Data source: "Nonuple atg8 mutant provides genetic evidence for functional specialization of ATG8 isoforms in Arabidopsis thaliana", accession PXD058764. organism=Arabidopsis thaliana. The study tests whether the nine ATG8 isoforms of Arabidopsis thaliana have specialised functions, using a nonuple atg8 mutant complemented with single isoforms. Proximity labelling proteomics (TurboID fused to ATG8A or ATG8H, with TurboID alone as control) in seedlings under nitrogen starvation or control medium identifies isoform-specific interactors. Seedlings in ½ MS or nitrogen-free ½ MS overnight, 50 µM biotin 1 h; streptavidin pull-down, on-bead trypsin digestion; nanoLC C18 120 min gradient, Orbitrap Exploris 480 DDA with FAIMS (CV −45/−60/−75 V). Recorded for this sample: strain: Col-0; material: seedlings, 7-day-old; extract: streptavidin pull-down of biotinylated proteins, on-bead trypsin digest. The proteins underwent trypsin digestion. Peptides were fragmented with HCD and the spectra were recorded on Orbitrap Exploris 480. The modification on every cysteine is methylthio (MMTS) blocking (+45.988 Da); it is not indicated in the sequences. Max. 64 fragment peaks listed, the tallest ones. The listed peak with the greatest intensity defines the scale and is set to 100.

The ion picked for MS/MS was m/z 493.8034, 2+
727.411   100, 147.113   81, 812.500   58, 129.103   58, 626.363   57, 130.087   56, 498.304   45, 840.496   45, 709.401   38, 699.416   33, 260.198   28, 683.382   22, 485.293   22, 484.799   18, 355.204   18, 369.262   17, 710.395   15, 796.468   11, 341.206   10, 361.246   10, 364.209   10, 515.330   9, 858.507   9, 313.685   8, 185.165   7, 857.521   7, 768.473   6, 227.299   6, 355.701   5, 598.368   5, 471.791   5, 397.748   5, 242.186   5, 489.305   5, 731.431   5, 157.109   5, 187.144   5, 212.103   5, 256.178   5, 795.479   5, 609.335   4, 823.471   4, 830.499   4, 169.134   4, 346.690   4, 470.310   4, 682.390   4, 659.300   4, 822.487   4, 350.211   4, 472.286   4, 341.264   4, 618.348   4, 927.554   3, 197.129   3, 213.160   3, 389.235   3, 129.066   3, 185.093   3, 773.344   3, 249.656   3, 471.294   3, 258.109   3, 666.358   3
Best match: RVIEQTLK, confident
Elemental formula: C43H79N13O13
Explained intensity: 82%
Backbone bonds with an ion: 7 of 7
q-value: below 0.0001
Source protein: Acetyl-coenzyme A carboxylase carboxyl transferase subunit beta, chloroplastic (accD, P56765)
Taxon: Arabidopsis thaliana
Fragment matches: b6 = 727.411, y1 = 147.113, a7 = 812.500, y1-H2O = 129.103, b5 = 626.363, y1-NH3 = 130.087, b4 = 498.304, b7 = 840.496, b6-H2O = 709.401, a6 = 699.416, y2 = 260.198, p-NH3^2+ = 485.293, p-H2O^2+ = 484.799, b6-H2O^2+ = 355.204, b3 = 369.262, y3 = 361.246, b6^2+ = 364.209, b5^2+ = 313.685, int VI-CO = 185.165, a5 = 598.368, y2-H2O = 242.186, y4 = 489.305, y6 = 731.431, b2 = 256.178, b5-NH3 = 609.335, b7-NH3 = 823.471, y7 = 830.499, a4 = 470.310, b7-H2O = 822.487, a3 = 341.264, y5 = 618.348, int VI = 213.160, b4^2+ = 249.656, y4-H2O = 471.294, int EQ = 258.109